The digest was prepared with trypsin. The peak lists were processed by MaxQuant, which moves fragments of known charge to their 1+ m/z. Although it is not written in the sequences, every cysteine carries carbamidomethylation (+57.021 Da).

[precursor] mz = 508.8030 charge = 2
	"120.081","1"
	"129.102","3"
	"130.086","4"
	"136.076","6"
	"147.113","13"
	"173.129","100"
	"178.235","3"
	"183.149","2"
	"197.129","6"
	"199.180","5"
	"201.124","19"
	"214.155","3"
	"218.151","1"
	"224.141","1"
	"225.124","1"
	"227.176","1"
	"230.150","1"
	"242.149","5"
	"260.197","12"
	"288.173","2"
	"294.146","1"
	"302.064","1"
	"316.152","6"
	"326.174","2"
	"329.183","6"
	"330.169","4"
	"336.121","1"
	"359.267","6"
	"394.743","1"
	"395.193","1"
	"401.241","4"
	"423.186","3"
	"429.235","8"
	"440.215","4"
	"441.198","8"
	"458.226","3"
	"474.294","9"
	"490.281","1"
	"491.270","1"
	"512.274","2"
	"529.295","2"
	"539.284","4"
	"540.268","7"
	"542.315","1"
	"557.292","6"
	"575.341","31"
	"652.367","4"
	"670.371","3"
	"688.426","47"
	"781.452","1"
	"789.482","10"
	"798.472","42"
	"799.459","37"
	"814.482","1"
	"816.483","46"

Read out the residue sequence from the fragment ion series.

With a charge of 2+, the precursor at m/z 508.8030 amounts to 1015.591 Da as a neutral molecule.

y-ion series, C-terminus onward, starting at 19.018 (water plus a proton):
y1 147.113: +128.095 = K
y2 260.197: +113.084 = L/I
y3 359.267: +99.070 = V
y4 474.294: +115.027 = D
y5 575.341: +101.047 = T
y6 688.426: +113.085 = L/I
y7 816.483: +128.057 = Q
Spacing between the final y ion and MH+: 200.12 = possibly L/I + S, or T + V (order not shown)

The b series is read from the N-terminus and starts from a proton (1.007):
b2 201.124: +200.117 = possibly L/I + S, or T + V (order not shown)
b3 329.183: +128.059 = Q

That gives {200.117}QLTDVLK; these steps do not settle the rest. L stands for leucine or isoleucine, which have the same mass.

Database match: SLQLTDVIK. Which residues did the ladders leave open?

- SL: calculated 200.116, observed 200.117
Whole peptide: calculated 1015.591 Da, measured 1015.591.

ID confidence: 0.99
What each peak is: 147.11 = y1, 260.20 = y2, 359.27 = y3, 474.29 = y4, 575.34 = y5, 288.17 = y5(2+), 688.43 = y6, 816.48 = y7, 201.12 = b2, 329.18 = b3, 129.10 = y1-18, 130.09 = y1-17, 798.47 = y7-18, 799.46 = y7-17, 173.13 = a2, 214.16 = internal LQ-28, 242.15 = internal LQ, 316.15 = internal TDV, 330.17 = internal LTD, 429.24 = internal LTDV, 458.23 = internal QLTD